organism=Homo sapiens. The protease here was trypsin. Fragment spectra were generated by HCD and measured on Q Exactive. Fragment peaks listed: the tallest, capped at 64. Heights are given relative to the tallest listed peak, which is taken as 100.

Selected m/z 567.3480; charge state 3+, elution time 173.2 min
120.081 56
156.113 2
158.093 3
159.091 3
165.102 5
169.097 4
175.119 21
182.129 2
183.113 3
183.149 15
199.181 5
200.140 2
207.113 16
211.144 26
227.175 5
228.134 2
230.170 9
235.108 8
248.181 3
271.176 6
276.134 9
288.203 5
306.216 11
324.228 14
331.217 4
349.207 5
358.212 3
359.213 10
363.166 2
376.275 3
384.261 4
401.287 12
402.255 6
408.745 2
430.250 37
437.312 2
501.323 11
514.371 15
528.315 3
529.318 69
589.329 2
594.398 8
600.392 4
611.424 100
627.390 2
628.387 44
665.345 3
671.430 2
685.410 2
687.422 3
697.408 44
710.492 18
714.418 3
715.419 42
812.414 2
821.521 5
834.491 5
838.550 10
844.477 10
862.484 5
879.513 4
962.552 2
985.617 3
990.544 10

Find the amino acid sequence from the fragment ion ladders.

The precursor's neutral mass is 1699.022 Da, given m/z 567.3480 and charge 3+.

From the C-terminus, the y series, with water plus one proton (19.018) as its origin:
y1 175.119: +156.101 = R
y2 288.203: +113.084 = L/I
y3 401.287: +113.084 = L/I
y4 514.371: +113.084 = L/I
y5 611.424: +97.053 = P
y6 710.492: +99.068 = V
y7 838.550: +128.058 = Q
y8 985.617: +147.067 = F
From the last y ion to the whole peptide (MH+): 714.41 = unidentified residues

b ions, from the N-terminus, starting at a proton (1.007):
b1 359.213: +358.206 = E with the terminal +229.16
b2 430.250: +71.037 = A
b3 529.318: +99.068 = V
b4 628.387: +99.069 = V
b5 715.419: +87.032 = S
b6 862.484: +147.065 = F
b7 990.544: +128.060 = Q

The matching sequence is (tmt)-EAVVSFQVPLILR, which has a calculated mass of 1699.024 Da. The ladders do not distinguish L from I.

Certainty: 0.99
Peak annotations:
| m/z | ion |
|---|---|
| 175.12 | y1 |
| 288.20 | y2 |
| 401.29 | y3 |
| 514.37 | y4 |
| 611.42 | y5 |
| 306.22 | y5++ |
| 710.49 | y6 |
| 838.55 | y7 |
| 985.62 | y8 |
| 359.21 | b1 |
| 430.25 | b2 |
| 529.32 | b3 |
| 628.39 | b4 |
| 715.42 | b5 |
| 862.48 | b6 |
| 990.54 | b7 |
| 158.09 | y1-NH3 |
| 271.18 | y2-NH3 |
| 384.26 | y3-NH3 |
| 594.40 | y5-NH3 |
| 821.52 | y7-NH3 |
| 528.32 | y9-NH3++ |
| 627.39 | y11-NH3++ |
| 697.41 | b5-H2O |
| 844.48 | b6-H2O |
| 331.22 | a1 |
| 402.26 | a2 |
| 501.32 | a3 |
| 600.39 | a4 |
| 687.42 | a5 |
| 834.49 | a6 |
| 962.55 | a7 |
| 183.15 | int PL-CO |
| 199.18 | int LI-CO |
| 200.14 | int QV-CO |
| 207.11 | int SF-CO |
| 211.14 | int PL |
| 227.18 | int LI |
| 228.13 | int QV |
| 235.11 | int SF |
| 276.13 | int FQ |
| 324.23 | int PLI |
| 363.17 | int SFQ |
| 437.31 | int PLIL |
| 120.08 | immonium F |
| 230.17 | intact tag |